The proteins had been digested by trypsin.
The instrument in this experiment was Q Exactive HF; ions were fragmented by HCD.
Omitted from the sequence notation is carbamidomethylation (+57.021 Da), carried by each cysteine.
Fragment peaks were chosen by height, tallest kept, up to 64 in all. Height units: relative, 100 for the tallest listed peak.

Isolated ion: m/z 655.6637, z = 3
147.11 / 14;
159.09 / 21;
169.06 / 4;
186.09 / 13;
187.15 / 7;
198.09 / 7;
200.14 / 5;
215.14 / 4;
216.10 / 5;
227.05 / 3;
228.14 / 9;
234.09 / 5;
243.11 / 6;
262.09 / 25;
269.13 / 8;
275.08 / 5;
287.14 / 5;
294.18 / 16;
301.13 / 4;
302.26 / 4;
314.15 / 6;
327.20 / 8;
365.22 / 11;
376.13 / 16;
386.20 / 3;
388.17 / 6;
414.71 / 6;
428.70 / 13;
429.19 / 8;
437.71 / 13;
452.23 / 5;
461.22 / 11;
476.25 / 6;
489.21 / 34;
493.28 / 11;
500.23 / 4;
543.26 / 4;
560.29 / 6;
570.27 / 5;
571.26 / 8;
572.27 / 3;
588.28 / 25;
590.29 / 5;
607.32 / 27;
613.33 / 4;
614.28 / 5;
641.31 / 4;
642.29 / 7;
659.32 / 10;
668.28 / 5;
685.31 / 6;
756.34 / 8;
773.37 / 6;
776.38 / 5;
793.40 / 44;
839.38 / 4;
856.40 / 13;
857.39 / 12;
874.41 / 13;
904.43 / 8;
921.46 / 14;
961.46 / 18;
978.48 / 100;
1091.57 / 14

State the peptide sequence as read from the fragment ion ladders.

The precursor's neutral mass is 1963.969 Da, given m/z 655.6637 and charge 3+.

y ladder from the C-terminus, baseline water + proton = 19.018:
y1 147.11: +128.09 = K
y2 294.18: +147.07 = F
y3 365.22: +71.04 = A
y4 493.28: +128.06 = Q
y5 607.32: +114.04 = N
y6 793.40: +186.08 = W
y7 921.46: +128.06 = Q
y8 978.48: +57.02 = G
y9 1091.57: +113.09 = L/I
The whole peptide (MH+) lies 873.41 above the last y ion, matching a stretch that the mass alone does not identify

Reading from the N-terminal end, the b series starts at a proton (1.007):
b2 262.09: +261.08 = a gap, perhaps C(+57.02) + T, or M(+15.99) + N
b3 376.13: +114.04 = N
b4 489.21: +113.08 = L/I
b5 588.28: +99.07 = V
b6 659.32: +71.04 = A
b7 773.37: +114.05 = N
b8 874.41: +101.04 = T

These steps get as far as [261.08 Da]NLVANTLGQWNQAFK, leaving the gaps open. Any L could be I.

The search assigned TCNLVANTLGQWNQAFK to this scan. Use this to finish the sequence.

- TC(+57.02): calculated 261.078, observed 261.08
The peptide's calculated mass is 1963.957 Da.

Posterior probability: 99%
Peak annotations: y(1) = 147.11 | imm(W) = 159.09 | int AN = 186.09 | int TL-CO = 187.15 | int NT-H2O = 198.09 | int NL-CO = 200.14 | int TL = 215.14 | int NT = 216.10 | int NL = 228.14 | a(2) = 234.09 | int NQ = 243.11 | b(2) = 262.09 | int ANT-H2O = 269.13 | int CN = 275.08 | int ANT = 287.14 | y(2) = 294.18 | int WN = 301.13 | int NQA = 314.15 | int NLV = 327.20 | y(3) = 365.22 | b(3) = 376.13 | int VANT = 386.20 | int CNL = 388.17 | int QWN = 429.19 | a(4) = 461.22 | y(4)-NH3 = 476.25 | b(4) = 489.21 | y(4) = 493.28 | int WNQA = 500.23 | a(5) = 560.29 | b(5)-H2O = 570.27 | b(5)-NH3 = 571.26 | b(5) = 588.28 | y(5)-NH3 = 590.29 | y(5) = 607.32 | b(6)-H2O = 641.31 | b(6)-NH3 = 642.29 | b(6) = 659.32 | b(7)-NH3 = 756.34 | b(7) = 773.37 | y(6)-NH3 = 776.38 | y(6) = 793.40 | b(8)-H2O = 856.40 | b(8)-NH3 = 857.39 | b(8) = 874.41 | y(7)-NH3 = 904.43 | y(7) = 921.46 | y(8)-NH3 = 961.46 | y(8) = 978.48 | y(9) = 1091.57